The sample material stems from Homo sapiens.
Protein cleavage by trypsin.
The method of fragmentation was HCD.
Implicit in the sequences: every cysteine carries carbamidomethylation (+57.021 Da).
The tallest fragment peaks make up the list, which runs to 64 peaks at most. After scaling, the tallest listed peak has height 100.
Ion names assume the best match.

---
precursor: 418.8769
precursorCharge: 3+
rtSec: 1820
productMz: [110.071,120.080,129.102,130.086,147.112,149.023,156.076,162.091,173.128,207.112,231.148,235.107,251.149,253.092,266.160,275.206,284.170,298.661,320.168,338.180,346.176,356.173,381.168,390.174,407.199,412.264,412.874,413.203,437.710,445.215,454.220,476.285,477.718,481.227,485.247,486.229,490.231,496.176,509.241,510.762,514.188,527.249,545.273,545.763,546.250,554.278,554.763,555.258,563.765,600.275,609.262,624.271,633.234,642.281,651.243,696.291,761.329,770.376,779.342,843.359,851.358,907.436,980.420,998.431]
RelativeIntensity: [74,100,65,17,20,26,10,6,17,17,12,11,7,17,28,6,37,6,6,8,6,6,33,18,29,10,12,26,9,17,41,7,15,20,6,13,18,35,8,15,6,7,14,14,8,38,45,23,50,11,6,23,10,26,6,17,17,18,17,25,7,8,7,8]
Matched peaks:
* 120.080 = Imm-F
* 110.071 = Imm-H
* 129.102 = y1-H2O
* 563.765 = y9 2+
* 554.763 = b9 2+
* 284.170 = y2
* 496.176 = internal-HDQD
* 381.168 = y6-H2O 2+
* 266.160 = y2-H2O
* 642.281 = y5
* 413.203 = precursor-NH3 3+
* 624.271 = y5-H2O
* 147.112 = y1
* 481.227 = y8-H2O 2+
* 390.174 = y6 2+
* 490.231 = y8 2+
* 253.092 = internal-HD
* 207.112 = internal-FS-CO
* 761.329 = y6-H2O
* 130.086 = y1-NH3
* 779.342 = y6
* 477.718 = b8-NH3 2+
* 486.229 = b8 2+
* 412.874 = precursor-H2O 3+
* 235.107 = internal-FS
* 437.710 = y7-H2O 2+
* 338.180 = internal-SIH
* 509.241 = y4-H2O
* 546.250 = b9-NH3 2+
* 251.149 = internal-IH
* 476.285 = b4
* 298.661 = b5-NH3 2+
* 356.173 = b6-NH3 2+
* 346.176 = b3-NH3
* 320.168 = internal-SIH-H2O
* 485.247 = internal-FSIH
Top hit: KFSIHDQDHK, very strong
PTMs: none
Backbone bonds with an ion: 6 of 9
Source protein: Interleukin-37 (IL37, Q9NZH6)
Protein positions: 59-68
Stretches of unproven order: S3-I4, D6-D8